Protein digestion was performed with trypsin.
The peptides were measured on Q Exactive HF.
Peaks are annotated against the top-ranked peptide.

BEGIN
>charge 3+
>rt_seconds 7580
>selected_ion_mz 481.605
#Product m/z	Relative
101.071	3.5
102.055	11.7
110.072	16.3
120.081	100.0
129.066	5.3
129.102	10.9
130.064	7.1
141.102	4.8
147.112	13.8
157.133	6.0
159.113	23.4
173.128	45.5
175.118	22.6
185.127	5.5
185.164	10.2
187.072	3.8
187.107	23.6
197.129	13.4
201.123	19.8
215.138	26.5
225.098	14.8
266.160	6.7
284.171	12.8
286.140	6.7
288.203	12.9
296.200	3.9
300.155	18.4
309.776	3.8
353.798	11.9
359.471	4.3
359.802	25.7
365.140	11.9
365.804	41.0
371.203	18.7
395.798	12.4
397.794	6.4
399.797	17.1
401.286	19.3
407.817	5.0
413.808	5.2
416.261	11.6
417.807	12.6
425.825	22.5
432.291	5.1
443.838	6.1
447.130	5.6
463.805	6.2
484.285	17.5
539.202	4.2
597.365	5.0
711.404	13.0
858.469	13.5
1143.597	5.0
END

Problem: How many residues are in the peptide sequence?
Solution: A total of 13 residues.

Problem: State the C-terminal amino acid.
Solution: Lysine, symbol K.

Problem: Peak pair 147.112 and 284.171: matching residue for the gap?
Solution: Gap of 137.059 observed, consistent with residue mass 137.059 for histidine (H).

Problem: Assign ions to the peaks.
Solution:
- y_1, 147.112
- y_2, 284.171
- y_3, 371.203
- y_4, 484.285
- y_5, 597.365
- y_6, 711.404
- y_7, 858.469
- y_10, 1143.597
- b_2, 187.107
- y_1-H2O, 129.102
- y_2-H2O, 266.160
- a_2, 159.113
- internal ADV, 286.140
- internal LAD, 300.155
- imm(H), 110.072
- imm(F), 120.081

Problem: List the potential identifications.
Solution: VSLADVFNIISHK
Reliability: confident
Lower-ranked matches: none close

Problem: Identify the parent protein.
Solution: starch synthase (LOC100776823, K7K1B5), residues 160 to 172.

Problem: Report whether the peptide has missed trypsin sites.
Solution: None were missed.

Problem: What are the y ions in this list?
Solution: y1, y2, y3, y4, y5, y6, y7 and y10.